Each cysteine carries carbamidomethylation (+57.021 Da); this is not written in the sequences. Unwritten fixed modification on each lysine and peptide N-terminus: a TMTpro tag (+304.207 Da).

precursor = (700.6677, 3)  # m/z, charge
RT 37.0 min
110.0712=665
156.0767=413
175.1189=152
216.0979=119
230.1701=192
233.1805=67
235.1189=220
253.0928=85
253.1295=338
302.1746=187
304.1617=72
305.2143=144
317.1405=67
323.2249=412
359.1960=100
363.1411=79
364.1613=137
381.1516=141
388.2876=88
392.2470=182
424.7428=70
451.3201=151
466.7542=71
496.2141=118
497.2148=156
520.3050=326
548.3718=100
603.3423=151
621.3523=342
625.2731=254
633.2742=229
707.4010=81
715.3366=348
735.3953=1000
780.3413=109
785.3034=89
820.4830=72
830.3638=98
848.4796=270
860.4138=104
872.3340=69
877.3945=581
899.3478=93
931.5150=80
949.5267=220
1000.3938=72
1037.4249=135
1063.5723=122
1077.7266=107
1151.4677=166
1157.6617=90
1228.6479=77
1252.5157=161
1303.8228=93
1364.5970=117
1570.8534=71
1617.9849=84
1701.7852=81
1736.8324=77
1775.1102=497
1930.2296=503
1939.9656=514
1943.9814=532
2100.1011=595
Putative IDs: {"SQTNLTNCPFHDQPH": "very strong"}
Mods: only the fixed ones
Elemental formula: C83[13C]7H135N25[15N]2O29S
Calculated mass: 2098.9815 Da
Bonds covered: 14 of 14
Measured neutral mass: 2098.981 Da
Termini: one end was not made by the enzyme
What each peak is: 156.0767 [y1]; 253.1295 [y2]; 496.2141 [y4]; 633.2742 [y5]; 317.1405 [y5²⁺]; 780.3413 [y6]; 877.3945 [y7]; 1037.4249 [y8]; 1151.4677 [y9]; 1252.5157 [y10]; 392.2470 [b1]; 520.3050 [b2]; 621.3523 [b3]; 735.3953 [b4]; 848.4796 [b5]; 949.5267 [b6]; 1063.5723 [b7]; 860.4138 [b12²⁺]; 235.1189 [y2-H2O]; 364.1613 [y3-NH3]; 603.3423 [b3-H2O]; 931.5150 [b6-H2O]; 1701.7852 [b12-H2O]; 707.4010 [a4]; 820.4830 [a5]; 216.0979 [TN internal]; 253.0928 [HD internal]; 381.1516 [HDQ internal]; 497.2148 [PFHD internal]; 625.2731 [PFHDQ internal]; 110.0712 [H immonium]; 305.2143 [cleaved tag]

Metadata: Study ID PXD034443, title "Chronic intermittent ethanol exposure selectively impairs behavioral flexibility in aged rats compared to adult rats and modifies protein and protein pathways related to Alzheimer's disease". The biological material was derived from Rattus norvegicus. Experimental condition: material: hippocampus; time: young adult (8 weeks old at start); tmt mix: ethanol gavage and water gavage rats; fraction: 17. Digestion protease: trypsin. Instrument used: Q Exactive HF.